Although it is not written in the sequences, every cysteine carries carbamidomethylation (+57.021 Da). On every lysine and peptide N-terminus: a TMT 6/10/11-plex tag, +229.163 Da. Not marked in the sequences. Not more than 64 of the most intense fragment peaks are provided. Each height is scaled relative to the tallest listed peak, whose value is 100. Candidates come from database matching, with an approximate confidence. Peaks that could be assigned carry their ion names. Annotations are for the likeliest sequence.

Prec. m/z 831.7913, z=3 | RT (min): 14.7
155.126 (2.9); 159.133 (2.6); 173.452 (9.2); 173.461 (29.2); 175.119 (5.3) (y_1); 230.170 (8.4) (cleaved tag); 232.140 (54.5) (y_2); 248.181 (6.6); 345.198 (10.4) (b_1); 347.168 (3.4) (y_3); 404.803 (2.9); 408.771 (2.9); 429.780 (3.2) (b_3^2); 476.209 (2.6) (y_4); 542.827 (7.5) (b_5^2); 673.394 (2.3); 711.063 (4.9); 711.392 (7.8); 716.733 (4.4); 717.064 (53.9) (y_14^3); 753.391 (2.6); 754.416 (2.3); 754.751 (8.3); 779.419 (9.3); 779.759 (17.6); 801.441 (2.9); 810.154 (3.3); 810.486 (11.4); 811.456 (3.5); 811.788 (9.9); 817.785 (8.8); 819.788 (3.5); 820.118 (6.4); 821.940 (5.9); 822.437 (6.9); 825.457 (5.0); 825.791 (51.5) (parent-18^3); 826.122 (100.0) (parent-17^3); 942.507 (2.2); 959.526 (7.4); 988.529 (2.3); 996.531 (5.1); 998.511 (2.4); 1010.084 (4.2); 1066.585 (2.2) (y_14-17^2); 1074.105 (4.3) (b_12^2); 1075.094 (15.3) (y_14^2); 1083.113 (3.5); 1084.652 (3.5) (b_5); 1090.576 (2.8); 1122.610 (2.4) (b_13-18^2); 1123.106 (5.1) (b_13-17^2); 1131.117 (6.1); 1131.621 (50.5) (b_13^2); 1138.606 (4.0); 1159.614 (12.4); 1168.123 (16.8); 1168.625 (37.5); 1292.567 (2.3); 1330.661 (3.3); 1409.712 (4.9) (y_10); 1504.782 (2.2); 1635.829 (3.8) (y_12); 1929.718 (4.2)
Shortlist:
1. DKRPEGYNLKEEDGR	98%
Molecular formula: C99[13C]12H180N27[15N]3O34
Calculated monoisotopic mass: 2492.3592 Da
Cleavages seen: 7 of 14
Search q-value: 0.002
Protein match: Serine/threonine-protein phosphatase 2A 55 kDa regulatory subunit B alpha isoform (PPP2R2A, P63151)
Position in protein: 128-142
Species: Homo sapiens
Neutral mass: 2492.352 Da
Order taken from the database: K2-R3, P4-E5, G6-E11

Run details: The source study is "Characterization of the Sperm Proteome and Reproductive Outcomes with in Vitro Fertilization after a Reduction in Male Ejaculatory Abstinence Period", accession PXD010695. Sample species: Homo sapiens. Experimental condition: material: sperm from semen; clinical group: normal. Digestion of the proteins employed trypsin. The peptide ions were fragmented by HCD; the mass spectrometer was Orbitrap Fusion.